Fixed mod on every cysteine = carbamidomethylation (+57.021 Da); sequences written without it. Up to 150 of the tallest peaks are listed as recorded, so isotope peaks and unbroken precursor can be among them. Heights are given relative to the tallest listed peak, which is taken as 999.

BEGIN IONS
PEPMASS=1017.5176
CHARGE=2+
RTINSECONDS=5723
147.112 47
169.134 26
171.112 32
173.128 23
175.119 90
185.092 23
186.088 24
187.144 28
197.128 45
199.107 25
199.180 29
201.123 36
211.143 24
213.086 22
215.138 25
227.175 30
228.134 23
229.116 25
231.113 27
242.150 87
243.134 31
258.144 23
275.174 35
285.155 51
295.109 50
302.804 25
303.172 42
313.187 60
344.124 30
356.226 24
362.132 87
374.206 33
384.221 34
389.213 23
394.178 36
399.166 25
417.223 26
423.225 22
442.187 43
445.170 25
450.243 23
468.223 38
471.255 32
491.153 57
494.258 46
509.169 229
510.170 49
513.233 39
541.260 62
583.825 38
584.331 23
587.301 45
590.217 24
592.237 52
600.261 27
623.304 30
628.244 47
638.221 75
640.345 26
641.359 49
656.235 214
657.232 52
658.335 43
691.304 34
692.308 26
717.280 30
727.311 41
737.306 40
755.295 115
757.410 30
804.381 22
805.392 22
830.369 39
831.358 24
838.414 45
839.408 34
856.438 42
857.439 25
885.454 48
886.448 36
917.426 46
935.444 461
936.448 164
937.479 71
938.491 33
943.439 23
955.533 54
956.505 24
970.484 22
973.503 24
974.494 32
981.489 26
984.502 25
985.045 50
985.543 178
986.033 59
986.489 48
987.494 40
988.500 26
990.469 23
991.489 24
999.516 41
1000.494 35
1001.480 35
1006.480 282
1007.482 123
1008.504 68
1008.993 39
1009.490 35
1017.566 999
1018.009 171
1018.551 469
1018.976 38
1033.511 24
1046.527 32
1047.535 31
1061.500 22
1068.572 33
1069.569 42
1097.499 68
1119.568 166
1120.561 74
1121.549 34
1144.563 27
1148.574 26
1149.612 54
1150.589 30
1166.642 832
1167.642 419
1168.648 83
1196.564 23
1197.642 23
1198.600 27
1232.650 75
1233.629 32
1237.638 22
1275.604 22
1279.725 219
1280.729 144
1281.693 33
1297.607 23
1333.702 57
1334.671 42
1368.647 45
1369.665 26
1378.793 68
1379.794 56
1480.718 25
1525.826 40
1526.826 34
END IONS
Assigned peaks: y1 (175.12), y2 (303.17), y3 (450.24), y4 (587.30), y5 (658.34), y6 (757.41), y7 (885.45), y9 (1069.57), y10 (1166.64), y10^2+ (583.83), y11 (1279.73), y12 (1378.79), b3 (362.13), b4 (509.17), b5 (656.24), b6 (755.30), y10-NH3 (1149.61), b3-H2O (344.12), b4-CH4SO (445.17), b4-H2O (491.15), b5-CH4SO (592.24), b5-H2O (638.22), b6-CH4SO (691.30), b6-H2O (737.31), a5 (628.24), a6 (727.31), p-H2O^2+ (1008.50), p-NH3^2+ (1008.99), int(ALQ) (313.19), int(M(ox)FV) (394.18), b4 isotope (510.17), y10^2+ isotope (584.33), b6-CH4SO isotope (692.31), p-NH3^2+ isotope (1009.49), y10 isotope (1167.64), y10 2nd isotope (1168.65), y11 isotope (1280.73), y12 isotope (1379.79)
First choice: (ac)-GDFM(ox)FVIPALQVAHFQR [high]
PTMs: acetylation on the N-terminus and oxidation on M4 | Molecular formula: C95H140N24O24S | Explained intensity: 36% | Bonds covered: 13 of 16 | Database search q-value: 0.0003 | Precursor neutral mass: 2033.021 Da

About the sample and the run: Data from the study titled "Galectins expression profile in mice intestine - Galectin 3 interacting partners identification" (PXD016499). The analysed material came from Mus musculus. Enzyme: trypsin. For these spectra the fragmentation method was HCD.